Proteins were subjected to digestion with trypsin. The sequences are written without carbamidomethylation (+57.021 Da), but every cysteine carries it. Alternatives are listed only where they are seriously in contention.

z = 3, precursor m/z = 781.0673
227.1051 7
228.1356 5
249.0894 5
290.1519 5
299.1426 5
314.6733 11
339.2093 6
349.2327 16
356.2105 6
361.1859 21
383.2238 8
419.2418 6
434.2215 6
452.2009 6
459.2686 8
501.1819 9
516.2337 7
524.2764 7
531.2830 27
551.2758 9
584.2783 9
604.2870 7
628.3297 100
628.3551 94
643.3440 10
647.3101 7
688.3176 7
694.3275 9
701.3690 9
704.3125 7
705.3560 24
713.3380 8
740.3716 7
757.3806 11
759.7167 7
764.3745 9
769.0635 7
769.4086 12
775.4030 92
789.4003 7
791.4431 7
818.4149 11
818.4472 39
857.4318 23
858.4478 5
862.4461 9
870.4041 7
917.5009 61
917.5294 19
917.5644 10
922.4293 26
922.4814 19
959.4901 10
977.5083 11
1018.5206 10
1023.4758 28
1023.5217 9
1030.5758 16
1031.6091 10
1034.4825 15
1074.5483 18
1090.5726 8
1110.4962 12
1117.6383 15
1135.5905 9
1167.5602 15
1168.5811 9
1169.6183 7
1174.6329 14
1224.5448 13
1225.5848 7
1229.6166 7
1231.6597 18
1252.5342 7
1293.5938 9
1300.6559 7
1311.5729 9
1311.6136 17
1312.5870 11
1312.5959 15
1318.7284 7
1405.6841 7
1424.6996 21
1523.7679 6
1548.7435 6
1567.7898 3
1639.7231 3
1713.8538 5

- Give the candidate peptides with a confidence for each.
  KDLYANIVLSGGSTM[+15.9949]FPGIADR (confidence 99%)

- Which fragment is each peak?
  b2-NH3 (227.1051), internal NI (228.1356), internal TM[+15.9949] (249.0894), y6^2+ (314.6733), b3-H2O (339.2093), y3 (361.1859), y5 (531.2830), y11^2+ (584.2783), y6 (628.3297), y13-H2O^2+ (647.3101), b6-NH3 (688.3176), b14-H2O^2+ (701.3690), b6 (705.3560), y7 (775.4030), b7 (818.4472), b16^2+ (857.4318), y8-CH4SO (858.4478), b8 (917.5009), y8 (922.4293), y9-CH4SO (959.4901), y9 (1023.4758), b9 (1030.5758), b10 (1117.6383), y11 (1167.5602), b11 (1174.6329), y12 (1224.5448), b12 (1231.6597), y13-H2O (1293.5938), y13 (1311.6136), y14 (1424.6996), y15 (1523.7679), b15-H2O (1548.7435), b16 (1713.8538)

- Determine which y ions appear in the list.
  y3, y5, y6, y7, y8, y9, y11, y12, y13, y14 and y15.

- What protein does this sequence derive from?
  Cytoplasmic type actin 1 (D915_007443, A0A4E0QZ96), residues 511 to 532.

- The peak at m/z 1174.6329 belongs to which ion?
  What appears at m/z 1174.6329 is b11, namely the first 11 residues (KDLYANIVLSG), charge 1+.